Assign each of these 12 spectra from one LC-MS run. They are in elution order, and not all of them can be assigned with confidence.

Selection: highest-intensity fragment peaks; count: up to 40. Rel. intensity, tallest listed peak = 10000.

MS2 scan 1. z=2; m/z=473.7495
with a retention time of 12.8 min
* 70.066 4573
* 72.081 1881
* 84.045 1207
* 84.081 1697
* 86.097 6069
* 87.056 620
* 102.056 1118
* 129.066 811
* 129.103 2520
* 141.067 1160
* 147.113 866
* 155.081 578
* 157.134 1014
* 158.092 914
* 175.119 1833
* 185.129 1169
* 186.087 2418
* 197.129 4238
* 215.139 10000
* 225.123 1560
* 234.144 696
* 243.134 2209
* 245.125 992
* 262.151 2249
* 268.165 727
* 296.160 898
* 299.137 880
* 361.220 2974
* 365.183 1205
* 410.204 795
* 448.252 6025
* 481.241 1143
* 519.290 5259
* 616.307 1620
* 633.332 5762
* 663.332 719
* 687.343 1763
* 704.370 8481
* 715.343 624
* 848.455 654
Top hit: ELANASVSR
Certainty: 0.99
Runners-up: none found
PTMs: none | Elemental formula: C38H67N13O15 | Mass error: -3.7 ppm | Matched intensity: 76% | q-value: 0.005 | Observed mass: 945.484 Da | Residues the ladder does not order: E1-L2
Annotation: 72.081 (imm. V) | 84.045 (imm. E-H2O) | 86.097 (imm. L/I) | 87.056 (imm. N) | 102.056 (a1) | 157.134 (int. LA-CO) | 158.092 (y1-NH3) | 175.119 (y1) | 185.129 (int. LA) | 186.087 (int. AN) | 215.139 (a2) | 225.123 (b2-H2O) | 243.134 (b2) | 245.125 (y2-NH3) | 262.151 (y2) | 296.160 (b3-H2O) | 361.220 (y3) | 410.204 (b4-H2O) | 448.252 (y4) | 481.241 (b5-H2O) | 519.290 (y5) | 616.307 (y6-NH3) | 633.332 (y6) | 687.343 (y7-NH3) | 704.370 (y7)

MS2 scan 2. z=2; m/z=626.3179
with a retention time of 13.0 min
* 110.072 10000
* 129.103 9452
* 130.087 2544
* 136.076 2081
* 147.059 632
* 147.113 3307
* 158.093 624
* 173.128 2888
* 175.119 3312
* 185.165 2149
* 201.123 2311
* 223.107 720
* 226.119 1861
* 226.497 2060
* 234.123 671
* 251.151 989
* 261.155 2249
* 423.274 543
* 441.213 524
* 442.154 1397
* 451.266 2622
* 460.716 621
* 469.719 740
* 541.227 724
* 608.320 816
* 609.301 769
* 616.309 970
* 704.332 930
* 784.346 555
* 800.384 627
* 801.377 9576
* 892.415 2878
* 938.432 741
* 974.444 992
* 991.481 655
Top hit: SIIHPNDDVNK
Certainty: 0.95
Runners-up: none found
PTMs: none | Elemental formula: C53H86N16O19 | Mass error: -3.4 ppm | Matched intensity: 74% | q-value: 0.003 | Observed mass: 1250.621 Da | Residues the ladder does not order: S1-I2, P5-D8
Annotation: 110.072 (imm. H) | 129.103 (y1-H2O) | 130.087 (y1-NH3) | 147.113 (y1) | 173.128 (a2) | 201.123 (b2) | 251.151 (int. IH) | 261.155 (y2) | 423.274 (a4) | 442.154 (int. PNDD) | 451.266 (b4) | 460.716 (y8-H2O²⁺) | 469.719 (y8²⁺) | 541.227 (int. PNDDV) | 784.346 (y7-NH3) | 801.377 (y7) | 892.415 (b8) | 938.432 (y8) | 991.481 (b9)

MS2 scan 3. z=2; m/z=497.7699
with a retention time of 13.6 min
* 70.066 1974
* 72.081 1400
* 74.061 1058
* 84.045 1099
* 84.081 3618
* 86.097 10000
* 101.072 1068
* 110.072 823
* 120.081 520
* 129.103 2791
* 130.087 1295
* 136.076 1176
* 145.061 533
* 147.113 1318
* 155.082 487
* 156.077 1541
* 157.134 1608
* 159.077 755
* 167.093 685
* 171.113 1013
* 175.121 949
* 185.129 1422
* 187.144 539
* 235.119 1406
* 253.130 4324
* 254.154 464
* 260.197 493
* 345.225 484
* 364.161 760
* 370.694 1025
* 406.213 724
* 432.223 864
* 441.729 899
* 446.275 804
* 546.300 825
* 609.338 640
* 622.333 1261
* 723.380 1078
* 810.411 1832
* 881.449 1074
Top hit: LASNYTVAR
Certainty: 0.99
Runners-up: none found
PTMs: none | Elemental formula: C43H71N13O14 | Mass error: +0.9 ppm | Matched intensity: 47% | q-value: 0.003 | Observed mass: 993.525 Da | Residues the ladder does not order: V7-A8
Annotation: 72.081 (imm. V) | 74.061 (imm. T) | 86.097 (imm. L/I) | 136.076 (imm. Y) | 157.134 (a2) | 159.077 (int. AS) | 171.113 (int. VA) | 175.121 (y1) | 185.129 (b2) | 254.154 (b3-H2O) | 345.225 (y3) | 432.223 (y8-H2O²⁺) | 446.275 (y4) | 609.338 (y5) | 723.380 (y6) | 810.411 (y7) | 881.449 (y8)

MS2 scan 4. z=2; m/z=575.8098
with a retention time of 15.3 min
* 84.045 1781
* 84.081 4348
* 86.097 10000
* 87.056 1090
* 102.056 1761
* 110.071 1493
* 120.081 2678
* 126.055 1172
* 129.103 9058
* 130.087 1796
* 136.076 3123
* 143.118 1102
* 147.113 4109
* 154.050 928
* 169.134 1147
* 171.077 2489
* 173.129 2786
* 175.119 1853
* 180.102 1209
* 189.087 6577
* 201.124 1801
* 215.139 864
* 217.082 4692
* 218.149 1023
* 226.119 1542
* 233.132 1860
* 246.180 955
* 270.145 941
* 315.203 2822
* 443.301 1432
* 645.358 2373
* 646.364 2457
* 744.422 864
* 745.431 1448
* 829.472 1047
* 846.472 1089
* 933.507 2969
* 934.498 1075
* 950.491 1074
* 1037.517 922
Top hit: ISGEGVYGQLK
Certainty: 0.55
Runners-up: none found
Observed mass: 1149.605 Da
Annotation: 84.045 (imm. E-H2O) | 84.081 (imm. K-NH3) | 86.097 (imm. L/I) | 102.056 (imm. E) | 129.103 (y1-H2O) | 130.087 (y1-NH3) | 136.076 (imm. Y) | 147.113 (y1) | 173.129 (a2) | 201.124 (b2) | 950.491 (y9) | 1037.517 (y10)

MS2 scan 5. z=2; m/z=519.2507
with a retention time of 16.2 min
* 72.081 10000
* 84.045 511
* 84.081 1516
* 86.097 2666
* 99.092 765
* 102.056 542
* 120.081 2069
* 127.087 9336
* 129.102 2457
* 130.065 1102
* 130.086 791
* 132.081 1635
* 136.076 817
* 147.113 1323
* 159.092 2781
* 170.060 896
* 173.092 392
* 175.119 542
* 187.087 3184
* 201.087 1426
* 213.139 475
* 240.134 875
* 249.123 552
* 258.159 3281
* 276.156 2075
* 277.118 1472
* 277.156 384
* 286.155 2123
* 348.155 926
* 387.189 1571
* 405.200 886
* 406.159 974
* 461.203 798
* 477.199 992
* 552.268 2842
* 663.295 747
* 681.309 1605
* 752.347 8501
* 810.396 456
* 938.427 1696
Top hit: VWAEFEEK
Certainty: 0.99
Runners-up: none found
PTMs: none | Elemental formula: C49H68N10O15 | Mass error: +0.3 ppm | Matched intensity: 70% | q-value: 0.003 | Observed mass: 1036.487 Da | Residues the ladder does not order: none
Annotation: 72.081 (imm. V) | 84.045 (imm. E-H2O) | 84.081 (imm. K-NH3) | 102.056 (imm. E) | 120.081 (imm. F) | 129.102 (y1-H2O) | 130.086 (y1-NH3) | 147.113 (y1) | 159.092 (imm. W) | 173.092 (int. AE-CO) | 201.087 (int. AE) | 249.123 (int. EF-CO) | 258.159 (a2) | 276.156 (y2) | 277.118 (int. EF) | 286.155 (b2) | 348.155 (int. AEF) | 387.189 (y3-H2O) | 405.200 (y3) | 406.159 (int. EFE) | 461.203 (y7-NH3²⁺) | 477.199 (int. AEFE) | 552.268 (y4) | 663.295 (y5-H2O) | 681.309 (y5) | 752.347 (y6) | 938.427 (y7)

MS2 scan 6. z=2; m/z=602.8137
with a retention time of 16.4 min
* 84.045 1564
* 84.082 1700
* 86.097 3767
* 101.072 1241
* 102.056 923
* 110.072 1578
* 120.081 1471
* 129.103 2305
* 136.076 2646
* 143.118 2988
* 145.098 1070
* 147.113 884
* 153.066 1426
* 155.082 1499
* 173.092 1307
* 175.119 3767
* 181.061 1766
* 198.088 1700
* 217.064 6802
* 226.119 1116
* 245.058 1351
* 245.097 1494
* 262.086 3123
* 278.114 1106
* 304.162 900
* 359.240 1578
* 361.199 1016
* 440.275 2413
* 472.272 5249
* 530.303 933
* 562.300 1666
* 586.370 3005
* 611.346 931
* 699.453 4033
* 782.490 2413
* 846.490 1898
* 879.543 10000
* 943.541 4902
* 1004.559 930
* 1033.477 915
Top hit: M[Oxidation]NPM[Oxidation]LNIAIR
Certainty: 0.90
Runners-up: none found
PTMs: oxidation on M1 and oxidation on M4 | Elemental formula: C50H89N15O15S2 | Mass error: +2.0 ppm | Matched intensity: 54% | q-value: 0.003 | Observed mass: 1203.613 Da | Residues the ladder does not order: M1-N2, N6-I7, A8-I9
Annotation: 86.097 (imm. L/I) | 175.119 (y1) | 198.088 (b2-CH4SO) | 245.058 (b2-NH3) | 262.086 (b2) | 359.240 (y3) | 440.275 (y8-CH4SO²⁺) | 472.272 (y8²⁺) | 586.370 (y5) | 699.453 (y6) | 782.490 (y7-CH4SO) | 846.490 (y7) | 879.543 (y8-CH4SO) | 943.541 (y8)

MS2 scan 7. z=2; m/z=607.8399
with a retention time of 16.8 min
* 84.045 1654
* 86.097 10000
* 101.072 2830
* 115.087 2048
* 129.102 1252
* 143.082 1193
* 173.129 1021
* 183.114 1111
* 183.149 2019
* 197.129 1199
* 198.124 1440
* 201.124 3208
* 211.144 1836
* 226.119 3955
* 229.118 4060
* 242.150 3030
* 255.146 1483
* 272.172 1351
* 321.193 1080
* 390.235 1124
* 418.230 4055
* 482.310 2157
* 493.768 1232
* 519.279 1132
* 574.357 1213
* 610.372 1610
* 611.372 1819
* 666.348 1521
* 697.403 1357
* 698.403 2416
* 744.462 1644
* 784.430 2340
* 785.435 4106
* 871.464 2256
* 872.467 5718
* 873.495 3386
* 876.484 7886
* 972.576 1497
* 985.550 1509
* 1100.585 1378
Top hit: LPQPIFTPSSK
Certainty: 0.90
Runners-up: none found
PTMs: none | Elemental formula: C57H91N13O16 | Mass error: -4.5 ppm | Matched intensity: 38% | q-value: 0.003 | Observed mass: 1213.665 Da | Residues the ladder does not order: L1-P2, P4-I5, P8-K11
Annotation: 84.045 (imm. Q-NH3) | 86.097 (imm. L/I) | 101.072 (imm. Q) | 129.102 (y1-H2O) | 183.149 (a2) | 211.144 (b2) | 321.193 (b3-H2O) | 418.230 (y4) | 493.768 (y9-H2O²⁺) | 519.279 (y5) | 666.348 (y6) | 876.484 (y8)

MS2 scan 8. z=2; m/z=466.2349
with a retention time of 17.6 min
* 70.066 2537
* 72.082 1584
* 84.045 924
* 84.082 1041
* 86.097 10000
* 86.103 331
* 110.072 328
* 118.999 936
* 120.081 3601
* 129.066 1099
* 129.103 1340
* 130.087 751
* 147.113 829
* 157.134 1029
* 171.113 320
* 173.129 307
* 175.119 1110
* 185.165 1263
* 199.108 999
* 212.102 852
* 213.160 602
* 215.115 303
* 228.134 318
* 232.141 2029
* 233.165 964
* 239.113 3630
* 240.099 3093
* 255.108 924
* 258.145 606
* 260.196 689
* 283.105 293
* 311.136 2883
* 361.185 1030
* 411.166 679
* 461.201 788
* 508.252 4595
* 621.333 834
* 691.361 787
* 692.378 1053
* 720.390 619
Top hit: [Gln->pyro-Glu]-QQAIFEGR
Certainty: 0.95
Runners-up: none found
PTMs: cyclisation to pyroglutamate on the N-terminus | Elemental formula: C41H62N12O13 | Mass error: -0.7 ppm | Matched intensity: 56% | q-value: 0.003 | Observed mass: 930.455 Da | Residues the ladder does not order: Q1-Q2
Annotation: 84.045 (a1) | 86.097 (imm. L/I) | 120.081 (imm. F) | 175.119 (y1) | 212.102 (a2) | 215.115 (y2-NH3) | 232.141 (y2) | 240.099 (b2) | 311.136 (b3) | 361.185 (y3) | 508.252 (y4) | 621.333 (y5) | 692.378 (y6)

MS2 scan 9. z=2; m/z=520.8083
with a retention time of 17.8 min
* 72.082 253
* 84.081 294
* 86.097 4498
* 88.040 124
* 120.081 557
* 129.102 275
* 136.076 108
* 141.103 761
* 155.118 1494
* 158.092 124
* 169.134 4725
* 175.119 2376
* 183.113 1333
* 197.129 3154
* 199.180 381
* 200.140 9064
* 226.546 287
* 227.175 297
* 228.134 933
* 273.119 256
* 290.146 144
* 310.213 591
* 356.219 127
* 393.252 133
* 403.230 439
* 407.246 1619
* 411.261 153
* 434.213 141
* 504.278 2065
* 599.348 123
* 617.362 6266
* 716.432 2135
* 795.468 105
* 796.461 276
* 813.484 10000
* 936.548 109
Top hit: NIPVITLDR
Certainty: 0.99
Runners-up: none found
PTMs: none | Elemental formula: C46H81N13O14 | Mass error: -0.5 ppm | Matched intensity: 89% | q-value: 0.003 | Observed mass: 1039.602 Da | Residues the ladder does not order: N1-I2
Annotation: 72.082 (imm. V) | 86.097 (imm. L/I) | 88.040 (imm. D) | 158.092 (y1-NH3) | 169.134 (int. PV-CO) | 175.119 (y1) | 197.129 (int. PV) | 200.140 (a2) | 228.134 (b2) | 273.119 (y2-NH3) | 290.146 (y2) | 310.213 (int. IPV) | 403.230 (y3) | 407.246 (y7²⁺) | 411.261 (int. PVIT) | 504.278 (y4) | 599.348 (y5-H2O) | 617.362 (y5) | 716.432 (y6) | 795.468 (y7-H2O) | 796.461 (y7-NH3) | 813.484 (y7)

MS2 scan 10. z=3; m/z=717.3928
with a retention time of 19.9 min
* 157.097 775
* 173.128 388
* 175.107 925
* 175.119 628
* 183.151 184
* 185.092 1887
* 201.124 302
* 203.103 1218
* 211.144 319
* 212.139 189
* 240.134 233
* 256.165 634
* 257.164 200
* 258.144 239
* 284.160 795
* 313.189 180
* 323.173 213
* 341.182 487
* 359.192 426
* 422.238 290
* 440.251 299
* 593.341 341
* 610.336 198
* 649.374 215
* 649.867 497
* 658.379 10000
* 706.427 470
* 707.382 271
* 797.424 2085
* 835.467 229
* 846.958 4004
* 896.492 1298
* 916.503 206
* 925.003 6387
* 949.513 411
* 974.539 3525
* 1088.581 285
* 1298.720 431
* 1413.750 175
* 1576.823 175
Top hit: TTVGVVYDPIRNELFTAVR
Certainty: 0.99
Runners-up: none found
PTMs: none | Elemental formula: C97H156N26O29 | Mass error: +1.6 ppm | Matched intensity: 97% | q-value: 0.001 | Observed mass: 2149.157 Da | Residues the ladder does not order: Y7-D8, P9-R11, F15-V18
Annotation: 157.097 (int. VG) | 173.128 (int. TV-CO) | 175.107 (a2) | 175.119 (y1) | 183.151 (int. PI-CO) | 185.092 (b2-H2O) | 201.124 (int. TV) | 203.103 (b2) | 211.144 (int. PI) | 240.134 (int. TVG-H2O) | 256.165 (int. VGV) | 257.164 (y2-NH3) | 258.144 (int. TVG) | 284.160 (b3-H2O) | 341.182 (b4-H2O) | 359.192 (b4) | 440.251 (b5-H2O) | 593.341 (y5) | 610.336 (int. PIRNE) | 649.374 (y11-H2O²⁺) | 649.867 (y11-NH3²⁺) | 658.379 (y11²⁺) | 706.427 (y6) | 707.382 (y12-NH3²⁺) | 797.424 (y13²⁺) | 835.467 (y7) | 846.958 (y14²⁺) | 896.492 (y15²⁺) | 925.003 (y16²⁺) | 949.513 (y8) | 974.539 (y17²⁺) | 1088.581 (y9-NH3) | 1298.720 (y11-NH3) | 1413.750 (y12-NH3) | 1576.823 (y13-NH3)

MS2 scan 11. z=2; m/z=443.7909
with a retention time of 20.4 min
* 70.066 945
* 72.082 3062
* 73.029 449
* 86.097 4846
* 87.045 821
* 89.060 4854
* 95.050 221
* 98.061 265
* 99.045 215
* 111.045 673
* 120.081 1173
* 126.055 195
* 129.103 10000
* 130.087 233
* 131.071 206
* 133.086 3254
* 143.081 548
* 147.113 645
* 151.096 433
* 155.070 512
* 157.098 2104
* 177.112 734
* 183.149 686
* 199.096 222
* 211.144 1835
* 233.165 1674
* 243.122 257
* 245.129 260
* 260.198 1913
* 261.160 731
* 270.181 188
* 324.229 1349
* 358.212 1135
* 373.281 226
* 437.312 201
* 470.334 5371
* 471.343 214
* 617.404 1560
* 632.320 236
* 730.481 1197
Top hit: GVLFPLLK
Certainty: 0.95
Runners-up: none found
PTMs: none | Elemental formula: C45H75N9O9 | Mass error: -1.7 ppm | Matched intensity: 74% | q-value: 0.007 | Observed mass: 885.567 Da | Residues the ladder does not order: G1-V2
Annotation: 70.066 (imm. P) | 72.082 (imm. V) | 86.097 (imm. L/I) | 120.081 (imm. F) | 129.103 (a2) | 130.087 (y1-NH3) | 147.113 (y1) | 157.098 (b2) | 183.149 (int. PL-CO) | 211.144 (int. PL) | 233.165 (int. LF-CO) | 245.129 (int. FP) | 260.198 (y2) | 261.160 (int. LF) | 270.181 (b3) | 324.229 (int. PLL) | 358.212 (int. LFP) | 373.281 (y3) | 470.334 (y4) | 617.404 (y5) | 730.481 (y6)

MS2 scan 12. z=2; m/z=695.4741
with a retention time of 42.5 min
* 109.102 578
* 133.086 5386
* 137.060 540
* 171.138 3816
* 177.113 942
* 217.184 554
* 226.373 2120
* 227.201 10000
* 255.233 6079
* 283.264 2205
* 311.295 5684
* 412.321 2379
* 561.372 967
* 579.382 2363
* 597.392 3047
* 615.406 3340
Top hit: no reliable match
Observed mass: 1388.934 Da

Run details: Adult equine tapeworms were maintained in vitro and their secretome was fractionated by size exclusion chromatography into extracellular vesicles (EVs) and EV-depleted excretory-secretory products (ESP). Proteomics profiled whole EVs, trypsin-shaved EV surface proteins and EV-depleted ESP to identify putative immune modulators, searched against a new de novo transcriptome. Culture supernatant (DMEM, 39 °C, 5 h) centrifuged, filtered, concentrated, SEC-purified into EVs and EV-depleted ESP; EV surface shaved with trypsin (gel-free); EVs/ESP run on 1D SDS-PAGE, gel slices in-gel digested; nanoLC-MS/MS on Q Exactive HF. The sample: organism: Anoplocephala perfoliata; material: excretory-secretory products (culture supernatant of adult worms); medium: supplemented DMEM; time: 5 h in vitro maintenance. Digestion: trypsin. Acquired on Q Exactive HF.